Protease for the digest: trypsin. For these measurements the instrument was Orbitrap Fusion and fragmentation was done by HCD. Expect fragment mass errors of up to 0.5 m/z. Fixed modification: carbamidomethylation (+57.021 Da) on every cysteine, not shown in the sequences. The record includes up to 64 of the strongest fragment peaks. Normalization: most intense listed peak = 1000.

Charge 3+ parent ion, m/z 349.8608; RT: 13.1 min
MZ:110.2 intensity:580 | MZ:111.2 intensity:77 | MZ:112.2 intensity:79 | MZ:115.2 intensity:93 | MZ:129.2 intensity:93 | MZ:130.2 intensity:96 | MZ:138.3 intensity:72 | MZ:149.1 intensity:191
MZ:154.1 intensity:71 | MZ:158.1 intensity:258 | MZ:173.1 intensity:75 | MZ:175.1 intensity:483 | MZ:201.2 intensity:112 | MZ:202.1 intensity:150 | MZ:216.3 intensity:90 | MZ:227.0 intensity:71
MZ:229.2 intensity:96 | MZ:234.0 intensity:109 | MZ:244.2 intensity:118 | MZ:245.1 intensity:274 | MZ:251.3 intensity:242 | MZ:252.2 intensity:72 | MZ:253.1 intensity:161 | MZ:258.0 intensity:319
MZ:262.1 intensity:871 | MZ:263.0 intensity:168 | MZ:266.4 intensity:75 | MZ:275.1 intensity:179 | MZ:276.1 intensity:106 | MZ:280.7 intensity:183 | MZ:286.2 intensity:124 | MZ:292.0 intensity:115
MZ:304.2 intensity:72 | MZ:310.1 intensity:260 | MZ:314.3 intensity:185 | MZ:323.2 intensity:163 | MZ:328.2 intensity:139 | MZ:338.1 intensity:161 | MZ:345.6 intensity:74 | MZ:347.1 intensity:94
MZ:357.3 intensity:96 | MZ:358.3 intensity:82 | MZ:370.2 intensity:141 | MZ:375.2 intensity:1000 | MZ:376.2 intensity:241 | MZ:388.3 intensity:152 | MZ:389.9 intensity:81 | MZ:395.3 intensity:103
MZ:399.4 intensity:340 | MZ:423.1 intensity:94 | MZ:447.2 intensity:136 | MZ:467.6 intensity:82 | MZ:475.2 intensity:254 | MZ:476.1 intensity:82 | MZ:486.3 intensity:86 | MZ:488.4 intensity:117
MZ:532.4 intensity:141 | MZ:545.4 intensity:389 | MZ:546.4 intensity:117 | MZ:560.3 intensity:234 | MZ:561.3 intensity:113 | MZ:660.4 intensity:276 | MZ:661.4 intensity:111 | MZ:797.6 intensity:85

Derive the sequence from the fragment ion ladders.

The precursor has m/z 349.8608 and charge 3+, which gives a neutral mass of 1046.561 Da.

Reading the y ions from the C-terminus, with water plus a proton (19.018) as the start:
y1 175.1: +156.1 = R
y2 262.1: +87.0 = S
y3 375.2: +113.1 = L/I
y4 488.4: +113.2 = L/I
y5 545.4: +57.0 = G
y6 660.4: +115.0 = D
Mass difference, last y ion to MH+: 387.2 = a stretch that the mass alone does not identify

The b series goes from the N-terminus, and its starting value is a proton (1.007):
b(n) 388.3: +387.3 = a stretch that the mass alone does not identify
b(n) 560.3: +172.0 = possibly A + T, or D + G (order not shown)

Partial sequence: <387.3>DGLLSR. Each L may be isoleucine.

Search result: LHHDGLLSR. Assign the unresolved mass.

The gap of 387.3 is LHH, calculated 387.202.
Peptide mass: 1046.562 Da (calculated).

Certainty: confident
Peak identities:
* 110.2 = Imm-H
* 158.1 = y1-17
* 175.1 = y1
* 244.2 = y2-18
* 245.1 = y2-17 or y4(2+)
* 262.1 = y2
* 280.7 = b5(2+)
* 328.2 = b6-18(2+)
* 357.3 = y3-18
* 370.2 = b3-18
* 375.2 = y3
* 376.2 = y3 13C
* 388.3 = b3
* 399.4 = y7(2+)
* 488.4 = y4
* 545.4 = y5
* 546.4 = y5 13C
* 560.3 = b5
* 561.3 = b5 13C
* 660.4 = y6
* 661.4 = y6 13C